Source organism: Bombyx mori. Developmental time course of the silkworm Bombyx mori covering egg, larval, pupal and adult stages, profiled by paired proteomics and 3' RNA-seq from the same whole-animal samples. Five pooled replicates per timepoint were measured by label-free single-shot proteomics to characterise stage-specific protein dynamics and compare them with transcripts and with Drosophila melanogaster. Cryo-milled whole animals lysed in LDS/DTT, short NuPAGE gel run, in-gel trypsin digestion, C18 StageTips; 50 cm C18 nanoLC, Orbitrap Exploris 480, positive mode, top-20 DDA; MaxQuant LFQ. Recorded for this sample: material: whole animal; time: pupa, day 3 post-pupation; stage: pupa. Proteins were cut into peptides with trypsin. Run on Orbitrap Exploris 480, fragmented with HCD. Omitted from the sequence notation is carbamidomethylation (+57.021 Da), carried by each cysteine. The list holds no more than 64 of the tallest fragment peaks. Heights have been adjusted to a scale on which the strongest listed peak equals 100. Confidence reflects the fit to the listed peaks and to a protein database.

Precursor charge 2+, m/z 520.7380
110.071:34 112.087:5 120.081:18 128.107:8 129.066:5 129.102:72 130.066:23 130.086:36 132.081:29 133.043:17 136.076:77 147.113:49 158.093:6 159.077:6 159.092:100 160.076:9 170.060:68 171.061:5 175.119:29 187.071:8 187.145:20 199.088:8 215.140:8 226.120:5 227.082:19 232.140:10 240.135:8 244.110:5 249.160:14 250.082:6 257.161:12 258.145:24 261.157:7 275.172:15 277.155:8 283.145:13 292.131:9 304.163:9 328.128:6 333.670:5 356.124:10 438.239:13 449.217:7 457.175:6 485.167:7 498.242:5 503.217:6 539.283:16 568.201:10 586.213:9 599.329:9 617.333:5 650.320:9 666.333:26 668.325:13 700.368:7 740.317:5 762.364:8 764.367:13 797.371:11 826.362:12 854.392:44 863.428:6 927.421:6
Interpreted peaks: y(1) +K 147.113, y(2) +Q 275.172, y(3) +Y 438.239, y(4) +T 539.283, y(5) +E 668.325, y(6) +E 797.371, y(7) +G 854.392, b(2) +WG 244.110, y(1)-H2O 129.102, y(1)-NH3 130.086, y(2)-H2O 257.161, y(2)-NH3 258.145, y(5)-H2O 650.320, immonium Y 136.076, immonium W 159.092
Putative IDs:
1) WGEETYQK [0.99]
Formula: C47H65N11O16; Precursor error: +0.4 ppm; Matched intensity: 46%; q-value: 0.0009; Neutral mass: 1039.461 Da